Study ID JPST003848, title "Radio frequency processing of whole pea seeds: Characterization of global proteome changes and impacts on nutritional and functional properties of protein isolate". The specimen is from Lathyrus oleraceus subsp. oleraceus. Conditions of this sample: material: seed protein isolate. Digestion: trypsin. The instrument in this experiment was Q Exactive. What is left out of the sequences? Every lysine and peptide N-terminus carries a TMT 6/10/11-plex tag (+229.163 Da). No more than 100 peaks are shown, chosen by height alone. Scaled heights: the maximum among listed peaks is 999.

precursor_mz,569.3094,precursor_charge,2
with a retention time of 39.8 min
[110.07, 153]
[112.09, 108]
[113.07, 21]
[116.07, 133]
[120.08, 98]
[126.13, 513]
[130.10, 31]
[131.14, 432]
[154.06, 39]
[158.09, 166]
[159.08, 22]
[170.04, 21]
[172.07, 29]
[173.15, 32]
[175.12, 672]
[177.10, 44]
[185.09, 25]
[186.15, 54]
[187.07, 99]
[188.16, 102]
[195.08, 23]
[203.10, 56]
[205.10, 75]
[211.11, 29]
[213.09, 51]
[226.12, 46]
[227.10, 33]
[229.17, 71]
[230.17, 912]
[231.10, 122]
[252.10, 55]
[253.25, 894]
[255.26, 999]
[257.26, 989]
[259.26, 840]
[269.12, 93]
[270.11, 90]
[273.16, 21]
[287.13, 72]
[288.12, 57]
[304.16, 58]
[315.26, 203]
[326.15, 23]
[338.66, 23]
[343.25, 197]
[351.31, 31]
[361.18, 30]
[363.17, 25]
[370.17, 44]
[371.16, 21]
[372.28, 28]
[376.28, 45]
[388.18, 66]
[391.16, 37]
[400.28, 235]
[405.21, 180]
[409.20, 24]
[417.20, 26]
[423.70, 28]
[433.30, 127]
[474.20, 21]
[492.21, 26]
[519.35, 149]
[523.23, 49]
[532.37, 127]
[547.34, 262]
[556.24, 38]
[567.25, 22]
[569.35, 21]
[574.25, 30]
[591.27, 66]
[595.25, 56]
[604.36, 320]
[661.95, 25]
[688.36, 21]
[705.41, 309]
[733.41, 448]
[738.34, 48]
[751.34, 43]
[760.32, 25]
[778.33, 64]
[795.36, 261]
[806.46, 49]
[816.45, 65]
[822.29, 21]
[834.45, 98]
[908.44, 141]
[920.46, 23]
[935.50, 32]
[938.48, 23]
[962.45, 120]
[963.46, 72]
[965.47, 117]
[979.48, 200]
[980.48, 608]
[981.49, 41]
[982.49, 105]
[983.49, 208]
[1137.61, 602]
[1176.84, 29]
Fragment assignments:
ion	m/z
Imm-R-NH3	112.09
Imm-F	120.08
tag reporter	126.13
tag reporter	131.14
y1-NH3	158.09
y1	175.12
whole tag	230.17
internal GET-H2O	270.11
y2-NH3	287.13
internal GET	288.12
y2	304.16
a1	315.26
b1	343.25
a2	372.28
y3-NH3	388.18
internal GFGE	391.16
b2	400.28
y3	405.21
a3	519.35
b3	547.34
y5-NH3	574.25
y5	591.27
b4	604.36
a5	705.41
b5	733.41
y6	738.34
y7-NH3	778.33
y7	795.36
a6	806.46
b6-H2O	816.45
b6	834.45
p	1137.61
Putative peptide: LGFGETER
Probability: 99%
Modifications: only the fixed ones
Share of listed intensity explained: 47%
Bond coverage: 7 of 7
Stretches of unproven order: none